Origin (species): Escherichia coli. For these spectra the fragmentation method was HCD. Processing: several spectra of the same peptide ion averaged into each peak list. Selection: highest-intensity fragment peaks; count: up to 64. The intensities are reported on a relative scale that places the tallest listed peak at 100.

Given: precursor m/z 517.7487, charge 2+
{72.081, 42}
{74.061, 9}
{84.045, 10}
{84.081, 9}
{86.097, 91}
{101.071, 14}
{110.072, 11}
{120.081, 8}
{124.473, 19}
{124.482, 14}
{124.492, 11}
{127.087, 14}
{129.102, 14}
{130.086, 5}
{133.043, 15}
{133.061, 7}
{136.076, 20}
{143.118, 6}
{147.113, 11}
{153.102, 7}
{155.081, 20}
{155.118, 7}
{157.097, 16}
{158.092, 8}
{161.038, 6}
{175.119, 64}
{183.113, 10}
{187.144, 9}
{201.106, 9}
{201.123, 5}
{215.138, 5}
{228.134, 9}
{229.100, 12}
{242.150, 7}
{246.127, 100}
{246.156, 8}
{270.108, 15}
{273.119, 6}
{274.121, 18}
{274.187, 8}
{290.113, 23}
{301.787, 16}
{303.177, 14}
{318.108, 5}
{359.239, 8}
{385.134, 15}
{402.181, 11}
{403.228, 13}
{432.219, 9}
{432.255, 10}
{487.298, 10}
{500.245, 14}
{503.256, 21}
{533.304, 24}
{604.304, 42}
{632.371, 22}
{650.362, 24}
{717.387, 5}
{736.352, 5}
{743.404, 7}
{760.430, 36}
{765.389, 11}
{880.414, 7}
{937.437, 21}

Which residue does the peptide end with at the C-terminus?
R = arginine.

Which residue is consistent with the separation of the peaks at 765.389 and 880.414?
Delta = 115.025; match: aspartate (D) (residue mass 115.027).

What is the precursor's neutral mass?
From (m/z − 1.00728) × 2 we get 1033.483 Da.

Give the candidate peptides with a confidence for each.
PGDDYQLAR - near certain

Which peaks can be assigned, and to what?
84.045 is immonium Q-NH3 | 86.097 is immonium L/I | 101.071 is immonium Q | 127.087 is a2 | 136.076 is immonium Y | 155.081 is b2 | 158.092 is y1-NH3 | 175.119 is y1 | 246.156 is y2 | 270.108 is b3 | 359.239 is y3 | 385.134 is b4 | 487.298 is y4 | 650.362 is y5 | 765.389 is y6 | 880.414 is y7 | 937.437 is y8